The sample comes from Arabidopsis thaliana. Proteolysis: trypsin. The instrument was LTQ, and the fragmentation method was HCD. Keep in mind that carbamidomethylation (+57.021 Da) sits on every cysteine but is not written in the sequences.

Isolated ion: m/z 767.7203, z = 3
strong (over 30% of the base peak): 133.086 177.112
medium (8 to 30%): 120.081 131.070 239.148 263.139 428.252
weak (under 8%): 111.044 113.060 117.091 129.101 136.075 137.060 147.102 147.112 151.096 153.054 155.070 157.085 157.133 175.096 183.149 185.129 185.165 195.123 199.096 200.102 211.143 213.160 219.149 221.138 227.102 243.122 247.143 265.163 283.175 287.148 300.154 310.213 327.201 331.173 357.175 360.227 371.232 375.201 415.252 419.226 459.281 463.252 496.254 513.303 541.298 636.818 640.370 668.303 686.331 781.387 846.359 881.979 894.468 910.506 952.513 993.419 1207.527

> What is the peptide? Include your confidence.
- ALDAGIVAQAALDVFCEEPPSK: 99%

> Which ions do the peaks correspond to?
147.112 -> y1, 428.252 -> y4, 686.331 -> y6, 846.359 -> y7, 993.419 -> y8, 1207.527 -> y10, 185.129 -> b2, 300.154 -> b3, 541.298 -> b6, 640.370 -> b7, 910.506 -> b10, 129.101 -> y1-H2O, 157.133 -> a2, 513.303 -> a6, 120.081 -> immonium F

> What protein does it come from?
D-3-phosphoglycerate dehydrogenase 2, chloroplastic (PGDH2, O04130), residues 324 to 345.

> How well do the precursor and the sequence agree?
Theoretical m/z = 767.7192, thus error = +1.4 ppm.

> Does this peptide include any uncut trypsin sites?
No site was missed.

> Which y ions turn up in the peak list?
y1, y4, y6, y7, y8 and y10.